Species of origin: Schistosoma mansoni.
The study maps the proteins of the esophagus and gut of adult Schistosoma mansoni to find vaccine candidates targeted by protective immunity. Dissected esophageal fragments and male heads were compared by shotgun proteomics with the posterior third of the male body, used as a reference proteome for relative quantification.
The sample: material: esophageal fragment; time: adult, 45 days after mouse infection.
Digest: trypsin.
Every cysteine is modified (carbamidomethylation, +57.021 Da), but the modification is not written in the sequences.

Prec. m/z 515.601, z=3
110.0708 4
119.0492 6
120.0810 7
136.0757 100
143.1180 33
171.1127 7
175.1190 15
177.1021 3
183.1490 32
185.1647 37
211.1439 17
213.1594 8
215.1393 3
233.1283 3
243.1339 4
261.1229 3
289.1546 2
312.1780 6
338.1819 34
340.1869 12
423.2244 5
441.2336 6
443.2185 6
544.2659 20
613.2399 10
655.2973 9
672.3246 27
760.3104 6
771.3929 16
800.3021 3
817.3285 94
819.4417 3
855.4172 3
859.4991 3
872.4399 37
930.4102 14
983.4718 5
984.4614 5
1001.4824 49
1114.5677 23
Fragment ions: 175.1190 (y1), 312.1780 (y2), 443.2185 (y3), 544.2659 (y4), 672.3246 (y5), 771.3929 (y6), 872.4399 (y7), 1001.4824 (y8), 1114.5677 (y9), 171.1127 (b2), 655.2973 (y5-NH3), 855.4172 (y7-NH3), 983.4718 (y8-H2O), 984.4614 (y8-NH3), 143.1180 (a2), 183.1490 (int(PL-CO)), 211.1439 (int(PL)), 215.1393 (int(LE-CO)), 233.1283 (int(YP-CO)), 243.1339 (int(LE)), 261.1229 (int(YP)), 340.1869 (int(PLE)), 441.2336 (int(PLET)), 110.0708 (imm(H)), 136.0757 (imm(Y))
Peptide: GLYPLETVQTMHR
Est. probability: 0.99
Mods: none
Chemical formula: C68H109N19O20S
Cleavages seen: 10 of 12
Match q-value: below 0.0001
Species: Schistosoma mansoni
Observed mass: 1543.781 Da
Order not shown by the fragments: G1-L2, Y3-P4